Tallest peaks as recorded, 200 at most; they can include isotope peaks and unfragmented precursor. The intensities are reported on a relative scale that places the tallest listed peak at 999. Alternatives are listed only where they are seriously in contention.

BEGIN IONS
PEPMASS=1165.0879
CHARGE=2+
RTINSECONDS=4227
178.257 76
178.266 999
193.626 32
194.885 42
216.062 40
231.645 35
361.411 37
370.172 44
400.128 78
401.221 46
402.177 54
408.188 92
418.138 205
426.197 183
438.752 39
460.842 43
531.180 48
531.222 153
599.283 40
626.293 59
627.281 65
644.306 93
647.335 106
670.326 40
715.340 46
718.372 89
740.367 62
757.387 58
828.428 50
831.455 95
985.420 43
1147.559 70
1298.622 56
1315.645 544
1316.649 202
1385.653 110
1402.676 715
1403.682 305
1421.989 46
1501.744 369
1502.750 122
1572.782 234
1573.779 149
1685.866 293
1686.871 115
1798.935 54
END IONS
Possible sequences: {"E[Methyl]NC[Carbamidomethyl]LILAVSPANSDLANSDALK": "85%"}
Mods: methylation on E1 and carbamidomethylation on C3
Calculated mass: 2328.1631 Da
Precursor error: -0.8 ppm
Intensity explained: 69%
Backbone bonds with an ion: 11 of 21
Source protein: Dynamin-1 (DNM1, A0A2I3N543)
Measured neutral mass: 2328.161 Da
Stretches of unproven order: E1-C3, P10-A11, N12-D14, N17-K22
Interpreted peaks:
mz,ion
370.172,int(SPAN)
400.128,b3-H2O
418.138,b3
531.222,b4
626.293,b5-H2O
627.281,b5-NH3
644.306,b5
647.335,y6
718.372,y7
740.367,b6-NH3
757.387,b6
828.428,b7
831.455,y8
1147.559,y11
1298.622,y13-NH3
1315.645,y13
1316.649,y13 13C
1385.653,y14-NH3
1402.676,y14
1403.682,y14 13C
1501.744,y15
1502.750,y15 13C
1572.782,y16
1573.779,y16 13C
1685.866,y17
1686.871,y17 13C
1798.935,y18

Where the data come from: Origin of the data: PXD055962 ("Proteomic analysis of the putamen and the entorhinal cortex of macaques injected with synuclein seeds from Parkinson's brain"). Baboons were injected in the striatum with small or large alpha-synuclein proteopathic seeds purified from Parkinson's disease brains to study prion-like spreading in primates. Proteomics of the putamen (local) and entorhinal cortex (distant) was performed to assess temporal and spatial responses to seed injection. Experimental condition: organism: Papio (baboon). Protein digestion was performed with trypsin. Instrument and fragmentation method: Orbitrap Fusion Lumos, HCD.